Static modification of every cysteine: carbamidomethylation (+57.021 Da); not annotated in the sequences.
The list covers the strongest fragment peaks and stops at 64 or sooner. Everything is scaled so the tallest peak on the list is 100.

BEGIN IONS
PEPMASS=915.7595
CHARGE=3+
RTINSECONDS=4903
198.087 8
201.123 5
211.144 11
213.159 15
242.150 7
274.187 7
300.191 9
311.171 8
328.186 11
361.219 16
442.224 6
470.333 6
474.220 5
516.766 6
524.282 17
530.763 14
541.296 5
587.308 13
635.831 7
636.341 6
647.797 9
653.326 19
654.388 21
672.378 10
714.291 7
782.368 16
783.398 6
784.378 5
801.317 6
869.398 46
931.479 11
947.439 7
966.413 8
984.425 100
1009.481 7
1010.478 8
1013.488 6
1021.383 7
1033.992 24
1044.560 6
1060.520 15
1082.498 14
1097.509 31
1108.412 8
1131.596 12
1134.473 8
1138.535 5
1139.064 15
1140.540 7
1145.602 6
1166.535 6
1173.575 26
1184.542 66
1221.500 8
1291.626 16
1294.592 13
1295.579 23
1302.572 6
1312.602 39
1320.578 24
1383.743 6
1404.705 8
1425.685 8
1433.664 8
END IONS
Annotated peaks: 274.187 (y2), 361.219 (y3), 524.282 (y4), 653.326 (y5), 782.368 (y6), 869.398 (y7), 984.425 (y8), 1097.509 (y9), 1184.542 (y10), 1312.602 (y11), 1425.685 (y12), 213.159 (b2), 300.191 (b3), 541.296 (b6), 654.388 (b7), 1320.578 (b12), 1433.664 (b13), 966.413 (y8-H2O), 1166.535 (y10-H2O), 1294.592 (y11-H2O), 1295.579 (y11-NH3), 647.797 (y11-H2O++), 1302.572 (b12-H2O), 201.123 (int SI), 242.150 (int IQ)
Peptide matches:
- IVSPSGIEDDCFIQSIDSEEYSVR - 99%
Elemental formula: C117H181N29O45S; Precursor mass error: +2.9 ppm; Backbone bonds with an ion: 15 of 23; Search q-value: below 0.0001; Neutral mass: 2744.257 Da

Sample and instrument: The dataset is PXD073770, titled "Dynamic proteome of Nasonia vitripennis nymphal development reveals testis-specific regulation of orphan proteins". Sample origin: Nasonia vitripennis. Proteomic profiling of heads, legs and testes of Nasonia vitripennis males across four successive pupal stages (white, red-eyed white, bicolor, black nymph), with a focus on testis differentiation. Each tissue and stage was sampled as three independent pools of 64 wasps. Digestion of the proteins employed trypsin. The mass spectrometer was Q Exactive HF.